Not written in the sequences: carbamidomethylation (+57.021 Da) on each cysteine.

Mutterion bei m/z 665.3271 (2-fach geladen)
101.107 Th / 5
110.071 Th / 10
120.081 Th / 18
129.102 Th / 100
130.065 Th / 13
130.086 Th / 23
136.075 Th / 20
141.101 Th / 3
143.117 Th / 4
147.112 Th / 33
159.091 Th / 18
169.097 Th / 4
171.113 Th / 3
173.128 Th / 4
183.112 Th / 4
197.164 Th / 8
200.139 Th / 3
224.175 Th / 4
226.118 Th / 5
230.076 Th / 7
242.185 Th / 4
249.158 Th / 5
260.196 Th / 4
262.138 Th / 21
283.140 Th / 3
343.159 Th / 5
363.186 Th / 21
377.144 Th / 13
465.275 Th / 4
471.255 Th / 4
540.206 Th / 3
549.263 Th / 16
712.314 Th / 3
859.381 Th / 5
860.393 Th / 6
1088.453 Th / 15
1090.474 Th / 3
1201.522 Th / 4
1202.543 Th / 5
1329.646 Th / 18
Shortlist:
  KLNDFYWTDK [high, 99%]
Elemental formula: C63H88N14O18; Calculated monoisotopic mass: 1328.6401 Da; Precursor mass error: -0.3 ppm; Share of listed intensity explained: 77%; Bond coverage: 6 of 9; Precursor neutral mass: 1328.640 Da
Matched peaks:
y(1)-H2O	129.102
y(1)	147.112
y(1)-NH3	130.086
y(2)	262.138
y(3)	363.186
imm Y	136.075
imm F	120.081
imm W	159.091
parent	1329.646
y(4)	549.263
y(8)	1088.453
int NDF	377.144
int ND	230.076
a(1)	101.107
int LND	343.159
b(2)-H2O	224.175
b(2)	242.185
b(4)	471.255
int NDFY	540.206

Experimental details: The sample was sourced from Saccharomycopsis capsularis. Conditions of this sample: strain: CBS5638; material: cells; time: 3 days (vegetative growth); medium: YPD agar. Protease for the digest: trypsin. Recorded on Q Exactive. Fragment peaks have been charge-reduced to 1+ wherever their charge could be determined.